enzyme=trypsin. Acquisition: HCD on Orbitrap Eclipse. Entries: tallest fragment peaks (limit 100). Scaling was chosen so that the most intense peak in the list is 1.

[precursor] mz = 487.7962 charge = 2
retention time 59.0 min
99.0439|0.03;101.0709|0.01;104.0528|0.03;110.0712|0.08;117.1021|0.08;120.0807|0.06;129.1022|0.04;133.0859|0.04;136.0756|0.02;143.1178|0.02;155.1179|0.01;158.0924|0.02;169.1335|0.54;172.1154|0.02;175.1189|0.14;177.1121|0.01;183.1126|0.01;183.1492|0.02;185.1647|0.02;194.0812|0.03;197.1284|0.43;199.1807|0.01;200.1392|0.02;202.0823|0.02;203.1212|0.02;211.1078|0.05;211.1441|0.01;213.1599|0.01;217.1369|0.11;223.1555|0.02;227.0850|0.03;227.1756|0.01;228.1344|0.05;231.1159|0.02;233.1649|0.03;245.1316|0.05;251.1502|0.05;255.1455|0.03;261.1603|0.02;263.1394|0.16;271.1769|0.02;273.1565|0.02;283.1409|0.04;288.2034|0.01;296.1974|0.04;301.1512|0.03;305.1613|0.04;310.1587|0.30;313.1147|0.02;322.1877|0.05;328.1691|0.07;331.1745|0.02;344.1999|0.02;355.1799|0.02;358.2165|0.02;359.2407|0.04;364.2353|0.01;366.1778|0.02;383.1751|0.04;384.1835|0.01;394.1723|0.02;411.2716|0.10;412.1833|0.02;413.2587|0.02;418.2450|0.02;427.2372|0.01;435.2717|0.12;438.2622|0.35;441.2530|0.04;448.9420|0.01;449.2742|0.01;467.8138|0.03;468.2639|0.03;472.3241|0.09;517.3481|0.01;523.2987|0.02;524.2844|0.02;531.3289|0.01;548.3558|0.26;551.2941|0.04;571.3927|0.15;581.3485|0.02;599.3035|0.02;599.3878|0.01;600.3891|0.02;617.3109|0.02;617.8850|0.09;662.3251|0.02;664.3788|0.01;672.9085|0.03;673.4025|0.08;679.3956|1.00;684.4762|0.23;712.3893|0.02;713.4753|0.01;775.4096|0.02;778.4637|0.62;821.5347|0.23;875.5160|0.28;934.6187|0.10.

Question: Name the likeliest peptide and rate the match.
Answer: VPVMLLFR
Posterior probability: 99%

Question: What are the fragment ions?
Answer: {"175.1189": "y1", "322.1877": "y2", "435.2717": "y3", "548.3558": "y4", "679.3956": "y5", "778.4637": "y6", "875.5160": "y7", "438.2622": "y7²⁺", "197.1284": "b2", "296.1974": "b3", "427.2372": "b4", "158.0924": "y1-NH3", "305.1613": "y2-NH3", "418.2450": "y3-NH3", "531.3289": "y4-NH3", "169.1335": "a2", "199.1807": "internal-LL-CO", "203.1212": "internal-VM-CO", "217.1369": "internal-ML-CO", "227.1756": "internal-LL", "231.1159": "internal-VM", "233.1649": "internal-LF-CO", "245.1316": "internal-ML", "261.1603": "internal-LF", "328.1691": "internal-PVM", "344.1999": "internal-VML", "358.2165": "internal-MLL", "441.2530": "internal-PVML", "104.0528": "immonium M", "120.0807": "immonium F"}
Another precursor seems to contribute: VQGGSVLHLVLALR, 3+, precursor 487.97. Ions: b2 228.1344, y2 288.2034, y3 359.2407, y4 472.3241, y5 571.3927, y6 684.4762, y7 821.5347, y8 934.6187